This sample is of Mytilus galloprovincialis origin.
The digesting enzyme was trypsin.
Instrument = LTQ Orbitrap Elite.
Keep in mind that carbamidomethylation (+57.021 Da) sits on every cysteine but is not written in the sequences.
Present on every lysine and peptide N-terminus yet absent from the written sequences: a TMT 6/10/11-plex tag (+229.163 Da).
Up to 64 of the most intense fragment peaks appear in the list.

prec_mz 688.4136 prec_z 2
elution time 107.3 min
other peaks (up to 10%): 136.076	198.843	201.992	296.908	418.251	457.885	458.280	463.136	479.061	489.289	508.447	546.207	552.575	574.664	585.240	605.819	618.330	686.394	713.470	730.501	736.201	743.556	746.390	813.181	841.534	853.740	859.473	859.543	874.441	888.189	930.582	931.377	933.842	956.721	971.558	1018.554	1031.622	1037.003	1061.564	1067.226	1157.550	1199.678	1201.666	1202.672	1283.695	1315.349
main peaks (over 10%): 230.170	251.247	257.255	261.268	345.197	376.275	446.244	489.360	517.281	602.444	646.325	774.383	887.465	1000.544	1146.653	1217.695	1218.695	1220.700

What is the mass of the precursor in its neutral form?
Using (m/z − 1.00728) × 2, the mass is 1374.813 Da.

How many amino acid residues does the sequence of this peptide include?
8 residues long.

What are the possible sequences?
DTAEQLLK [confident]

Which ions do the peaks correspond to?
376.275 is y1, 489.360 is y2, 602.444 is y3, 730.501 is y4, 859.543 is y5, 930.582 is y6, 1031.622 is y7, 345.197 is b1, 446.244 is b2, 517.281 is b3, 646.325 is b4, 774.383 is b5, 887.465 is b6, 1000.544 is b7, 713.470 is y4-NH3, 841.534 is y5-H2O, 418.251 is a2, 489.289 is a3, 618.330 is a4, 746.390 is a5, 859.473 is a6, 230.170 is whole tag

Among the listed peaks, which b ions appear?
b1, b2, b3, b4, b5, b6 and b7.

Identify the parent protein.
Tyrosine-protein kinase shark (MGAL_10B045549, A0A8B6FTS3), residues 59 to 66.